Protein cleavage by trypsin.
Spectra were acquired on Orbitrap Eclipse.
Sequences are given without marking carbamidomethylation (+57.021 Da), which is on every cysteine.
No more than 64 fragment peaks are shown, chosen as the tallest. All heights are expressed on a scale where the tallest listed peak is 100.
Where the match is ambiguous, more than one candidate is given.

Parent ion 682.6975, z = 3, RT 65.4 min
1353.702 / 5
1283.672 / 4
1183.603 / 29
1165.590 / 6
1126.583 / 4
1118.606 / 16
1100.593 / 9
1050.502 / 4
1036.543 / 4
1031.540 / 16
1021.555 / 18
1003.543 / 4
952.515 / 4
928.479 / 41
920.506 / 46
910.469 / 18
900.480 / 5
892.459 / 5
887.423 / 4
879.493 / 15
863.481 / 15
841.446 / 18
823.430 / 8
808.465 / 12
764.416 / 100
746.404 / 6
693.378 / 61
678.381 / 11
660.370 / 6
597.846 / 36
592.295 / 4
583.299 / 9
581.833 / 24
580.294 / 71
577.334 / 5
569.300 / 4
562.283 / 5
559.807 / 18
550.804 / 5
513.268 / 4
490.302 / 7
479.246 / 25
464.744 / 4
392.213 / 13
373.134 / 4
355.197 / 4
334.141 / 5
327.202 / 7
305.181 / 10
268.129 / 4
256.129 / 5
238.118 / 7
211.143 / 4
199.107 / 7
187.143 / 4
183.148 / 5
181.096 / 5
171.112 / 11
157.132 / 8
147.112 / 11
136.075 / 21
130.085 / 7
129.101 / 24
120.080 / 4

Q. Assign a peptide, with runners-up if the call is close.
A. KFTISTYSPTGVAITSSGTK
Confidence in the match: 0.99
Other contenders: -

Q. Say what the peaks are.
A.
immonium F: 120.080
y(1)-H2O: 129.101
y(1)-NH3: 130.085
immonium Y: 136.075
y(1): 147.112
internal VA: 171.112
internal PT-H2O: 181.096
internal PT: 199.107
internal PTG-H2O: 238.118
internal PTG: 256.129
y(3): 305.181
internal PTGV: 355.197
y(4): 392.213
b(8)²⁺: 464.744
y(5): 479.246
b(4): 490.302
b(9)²⁺: 513.268
y(12)-H2O²⁺: 550.804
y(12)²⁺: 559.807
y(6)-H2O: 562.283
b(5): 577.334
y(6): 580.294
b(11)-H2O²⁺: 583.299
b(6)-H2O: 660.370
b(6): 678.381
y(7): 693.378
y(8)-H2O: 746.404
y(8): 764.416
b(7)-H2O: 823.430
b(7): 841.446
y(9): 863.481
a(8): 900.480
b(8)-H2O: 910.469
y(10): 920.506
b(8): 928.479
y(11)-H2O: 1003.543
y(11): 1021.555
y(12)-H2O: 1100.593
y(12): 1118.606
b(10): 1126.583
b(11)-H2O: 1165.590
b(11): 1183.603
b(13): 1353.702